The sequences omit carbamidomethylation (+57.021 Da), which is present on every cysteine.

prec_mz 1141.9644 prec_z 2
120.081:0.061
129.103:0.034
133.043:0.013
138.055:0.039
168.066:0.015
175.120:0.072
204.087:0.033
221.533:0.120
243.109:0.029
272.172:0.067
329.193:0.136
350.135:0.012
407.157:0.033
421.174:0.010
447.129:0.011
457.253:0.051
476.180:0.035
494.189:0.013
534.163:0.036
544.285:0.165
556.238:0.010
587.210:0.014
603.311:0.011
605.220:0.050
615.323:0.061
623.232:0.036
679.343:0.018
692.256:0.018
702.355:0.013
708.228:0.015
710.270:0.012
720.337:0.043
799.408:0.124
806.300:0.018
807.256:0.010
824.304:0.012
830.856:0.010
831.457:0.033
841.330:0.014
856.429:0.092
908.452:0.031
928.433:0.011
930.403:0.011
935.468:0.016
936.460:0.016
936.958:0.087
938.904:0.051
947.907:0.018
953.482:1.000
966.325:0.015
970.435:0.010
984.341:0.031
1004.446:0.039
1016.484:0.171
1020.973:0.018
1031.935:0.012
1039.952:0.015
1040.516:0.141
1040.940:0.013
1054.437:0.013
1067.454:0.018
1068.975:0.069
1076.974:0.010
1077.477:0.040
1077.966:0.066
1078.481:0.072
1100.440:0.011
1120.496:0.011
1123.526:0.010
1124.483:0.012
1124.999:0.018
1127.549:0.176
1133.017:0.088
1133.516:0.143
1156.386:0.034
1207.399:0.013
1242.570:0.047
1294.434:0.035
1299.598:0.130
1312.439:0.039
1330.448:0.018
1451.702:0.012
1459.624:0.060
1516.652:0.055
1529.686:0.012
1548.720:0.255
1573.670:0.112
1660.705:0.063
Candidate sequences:
1) SDFGSESGGCGDSSPGPSASQGPR: 0.99
Mods: only the fixed ones; Elemental formula: C89H135N29O40S; Explained intensity: 63%; Observed mass: 2281.914 Da
Annotated peaks: [(120.081, "imm F"), (133.043, "imm C(cam)"), (175.120, "y1"), (272.172, "y2"), (329.193, "y3"), (350.135, "b3"), (407.157, "b4"), (421.174, "internal FGSE"), (457.253, "y4"), (476.180, "b5-H2O"), (494.189, "b5"), (544.285, "y5"), (605.220, "b6-H2O"), (615.323, "y6"), (623.232, "b6"), (692.256, "b7-H2O"), (702.355, "y7"), (710.270, "b7"), (799.408, "y8"), (806.300, "b9-H2O"), (824.304, "b9"), (830.856, "y18^2+"), (856.429, "y9"), (935.468, "y10-H2O"), (936.460, "y10-NH3"), (953.482, "y10"), (966.325, "b10-H2O"), (984.341, "b10"), (1031.935, "y22-H2O^2+"), (1040.516, "y11"), (1040.940, "y22^2+"), (1127.549, "y12"), (1156.386, "b12"), (1242.570, "y13"), (1299.598, "y14"), (1312.439, "b14-H2O"), (1330.448, "b14"), (1459.624, "y15"), (1516.652, "y16"), (1573.670, "y17"), (1660.705, "y18")]

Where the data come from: Sample origin: Homo sapiens. Sample conditions: material: bladder tissue; method: LC-MS/MS, Q Exactive HF. Ion dissociation was performed by HCD.